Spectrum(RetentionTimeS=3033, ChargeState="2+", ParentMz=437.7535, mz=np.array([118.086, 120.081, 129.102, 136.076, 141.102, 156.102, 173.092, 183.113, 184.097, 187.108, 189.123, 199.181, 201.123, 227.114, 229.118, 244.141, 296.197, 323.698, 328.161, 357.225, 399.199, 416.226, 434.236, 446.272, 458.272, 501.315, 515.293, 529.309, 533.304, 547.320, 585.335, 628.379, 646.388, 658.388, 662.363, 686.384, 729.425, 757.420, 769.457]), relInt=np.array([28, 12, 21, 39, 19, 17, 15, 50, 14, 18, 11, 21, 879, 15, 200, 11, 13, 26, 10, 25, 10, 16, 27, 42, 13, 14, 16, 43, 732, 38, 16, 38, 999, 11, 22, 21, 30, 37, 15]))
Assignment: DLISRTAV
Chance of being right: 90%
Also possible: DLLSRTAV (confidence 10%)
Theoretical neutral mass: 873.4920 Da
Precursor error: +0.5 ppm
Bonds covered: 6 of 7
Residues whose order the peaks leave open: D1-L2
Labelled peaks (top candidate):
118.086: y(1) +V
189.123: y(2) +A
446.272: y(4) +RT
533.304: y(5) +S
646.388: y(6) +I
323.698: y(6)++
229.118: b(2) +DL
585.335: b(5) +ISR
686.384: b(6) +T
757.420: b(7) +A
515.293: y(5)-H2O
628.379: y(6)-H2O
201.123: a(2)
658.388: a(6)
729.425: a(7)
173.092: int TA
244.141: int SR
357.225: int ISR
416.226: int SRTA
458.272: int ISRT

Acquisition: The sample was taken from Homo sapiens. Sample conditions: extract: HLA-I bound peptides (immunoprecipitation). Digestion enzyme: none used. Instrument: Orbitrap Fusion Lumos (fragmentation by HCD).